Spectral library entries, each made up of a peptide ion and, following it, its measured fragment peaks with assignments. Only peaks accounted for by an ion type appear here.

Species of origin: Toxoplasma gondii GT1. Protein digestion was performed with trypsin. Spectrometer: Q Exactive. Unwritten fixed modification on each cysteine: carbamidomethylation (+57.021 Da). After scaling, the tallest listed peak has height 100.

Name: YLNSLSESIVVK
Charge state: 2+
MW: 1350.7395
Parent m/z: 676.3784
Peak	MZ	intensity %	Ion
1	1075.601	49	y10
2	961.561	21	y9
3	874.526	18	y8
4	761.443	47	y7
5	674.409	6	y6
6	545.359	7	y5
7	460.217	8	b4-H2O
8	458.334	4	y4
9	391.197	8	b3
10	345.248	8	y3
11	315.165	9	internal-LNS
12	297.155	6	internal-LNS-H2O
13	277.154	28	b2
14	249.160	86	a2
15	246.181	9	y2
16	228.134	6	internal-LN
17	202.082	9	internal-NS
18	201.123	8	internal-SL
19	173.128	6	internal-SL-CO
20	147.112	15	y1
21	136.076	100	immonium Y
22	130.086	6	y1-NH3
23	129.102	25	y1-H2O
24	102.055	5	immonium E
END
Reliability: secure, 99%

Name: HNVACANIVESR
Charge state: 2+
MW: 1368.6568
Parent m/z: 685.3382
Peak	MZ	intensity %	Ion
1	1232.606	46	y11
2	1215.571	6	y11-NH3
3	1118.563	74	y10
4	1019.494	79	y9
5	948.461	38	y8
6	880.410	5	b8
7	788.426	18	y7
8	767.329	5	b7
9	717.388	12	y6
10	676.824	24	precursor-NH3++
11	676.335	20	precursor-H2O++
12	490.261	9	y4
13	422.214	12	b4
14	391.194	7	y3
15	351.178	25	b3
16	346.116	5	internal-CAN
17	333.167	26	b3-H2O
18	262.152	29	y2
19	252.109	74	b2
20	235.083	15	b2-NH3
21	214.118	6	internal-NV
22	186.124	13	internal-NV-CO
23	175.119	24	y1
24	110.072	100	immonium H
25	102.055	5	immonium E
END
Reliability: secure, 99%

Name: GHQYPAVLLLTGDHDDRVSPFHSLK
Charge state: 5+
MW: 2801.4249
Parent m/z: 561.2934
Peak	MZ	intensity %	Ion
1	912.956	65	y16++ isotope
2	912.455	46	y16++
3	866.446	48	b8
4	855.914	100	y15++
5	805.389	62	y14++
6	753.365	83	b7
7	719.365	54	y12++
8	654.299	92	b6
9	608.638	42	y16+++
10	593.327	44	y10++
11	570.944	52	y15+++
12	537.264	19	y14+++
13	485.251	73	internal-FHSL
14	347.227	21	y3
15	323.146	49	b3
16	292.134	30	b5++
17	195.087	22	b2
END
Reliability: secure, 99%